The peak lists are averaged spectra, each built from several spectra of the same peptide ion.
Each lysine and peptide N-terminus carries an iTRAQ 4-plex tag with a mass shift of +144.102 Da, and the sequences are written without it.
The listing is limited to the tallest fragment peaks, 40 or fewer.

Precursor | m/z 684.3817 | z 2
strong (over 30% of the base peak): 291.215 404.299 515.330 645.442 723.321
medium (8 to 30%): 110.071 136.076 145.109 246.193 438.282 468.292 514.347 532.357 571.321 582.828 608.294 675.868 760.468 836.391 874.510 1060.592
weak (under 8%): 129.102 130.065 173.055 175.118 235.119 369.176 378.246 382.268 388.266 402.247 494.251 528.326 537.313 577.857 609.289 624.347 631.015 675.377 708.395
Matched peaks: 291.215 -> y1; 404.299 -> y2; 532.357 -> y3; 645.442 -> y4; 760.468 -> y5; 874.510 -> y6; 1060.592 -> y7; 494.251 -> b2; 608.294 -> b3; 723.321 -> b4; 514.347 -> y3-H2O; 515.330 -> y3-NH3; 675.377 -> precursor-H2O(2+); 675.868 -> precursor-NH3(2+); 136.076 -> imm Y; 145.109 -> whole tag; 609.289 -> b3 M+1
Putative peptide: YWNDIQIK - near certain
Modified residues: only the fixed ones; Formula: C59[13C]6H98N14[15N]2O16; Share of listed intensity explained: 74%; Residues the ladder does not order: none

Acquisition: Sample species: Plasmodium falciparum. Ion dissociation was performed by HCD.